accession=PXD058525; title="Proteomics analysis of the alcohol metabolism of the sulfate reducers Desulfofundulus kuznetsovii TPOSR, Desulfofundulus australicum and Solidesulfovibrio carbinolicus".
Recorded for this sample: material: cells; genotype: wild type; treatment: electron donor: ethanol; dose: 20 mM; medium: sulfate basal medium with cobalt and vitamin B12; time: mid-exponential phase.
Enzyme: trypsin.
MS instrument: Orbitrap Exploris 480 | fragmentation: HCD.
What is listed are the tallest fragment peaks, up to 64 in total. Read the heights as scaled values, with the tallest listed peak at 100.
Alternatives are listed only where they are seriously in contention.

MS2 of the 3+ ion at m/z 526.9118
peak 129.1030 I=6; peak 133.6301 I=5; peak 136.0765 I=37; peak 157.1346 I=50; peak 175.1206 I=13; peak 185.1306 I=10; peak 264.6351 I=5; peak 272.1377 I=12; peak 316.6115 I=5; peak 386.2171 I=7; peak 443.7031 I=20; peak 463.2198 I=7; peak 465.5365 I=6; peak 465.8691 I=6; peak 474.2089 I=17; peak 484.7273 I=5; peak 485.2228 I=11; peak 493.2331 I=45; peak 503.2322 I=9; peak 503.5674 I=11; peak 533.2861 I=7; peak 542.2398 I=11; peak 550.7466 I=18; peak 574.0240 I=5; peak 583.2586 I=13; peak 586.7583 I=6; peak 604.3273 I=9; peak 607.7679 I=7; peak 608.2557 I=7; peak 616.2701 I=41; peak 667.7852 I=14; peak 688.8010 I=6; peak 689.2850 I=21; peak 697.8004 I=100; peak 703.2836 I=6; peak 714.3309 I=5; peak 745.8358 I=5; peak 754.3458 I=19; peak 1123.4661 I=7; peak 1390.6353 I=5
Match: unknown
Measured neutral mass: 1577.714 Da